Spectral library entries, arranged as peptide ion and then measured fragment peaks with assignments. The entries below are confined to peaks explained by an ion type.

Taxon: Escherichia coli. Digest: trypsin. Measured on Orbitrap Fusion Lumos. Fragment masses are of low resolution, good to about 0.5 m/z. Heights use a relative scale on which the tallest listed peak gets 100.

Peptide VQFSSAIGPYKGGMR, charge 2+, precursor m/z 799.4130
136.1 17 imm(Y)
157.1 23 y1-H2O
175.1 100 y1
211.1 41 b2-NH3
228.2 96 b2
306.1 18 y2
363.2 21 y3
375.2 18 b3
403.2 15 y4-NH3
420.2 38 y4
531.2 18 b5-H2O or y5-NH3
548.3 20 y5
808.3 31 y7
848.3 30 y8-NH3
865.3 94 y8
866.3 37 y8 13C
978.4 36 y9
1049.5 26 y10
1136.6 33 y11
1137.5 16 y11 13C
1223.6 41 y12
1224.6 17 y12 13C
1370.5 42 y13
1371.6 34 y13 13C
Match confidence: 0.99

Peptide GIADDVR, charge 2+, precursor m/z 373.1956
86.1 66 imm(L/I)
143.1 100 a2
157.1 6 y1-H2O
158.1 11 y1-NH3
171.1 12 b2
175.1 38 y1
257.2 13 y2-NH3
274.2 82 y2
389.2 9 y3
504.2 4 y4
575.2 16 y5
576.2 5 y5 13C
Match confidence: 0.95

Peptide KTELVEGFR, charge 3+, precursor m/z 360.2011
120.1 100 imm(F)
175.1 97 y1
230.1 11 b2
322.2 9 y2
379.2 35 y3
380.2 9 y3 13C
472.2 9 b4
508.2 26 y4
509.1 8 y4 13C
Match confidence: 0.99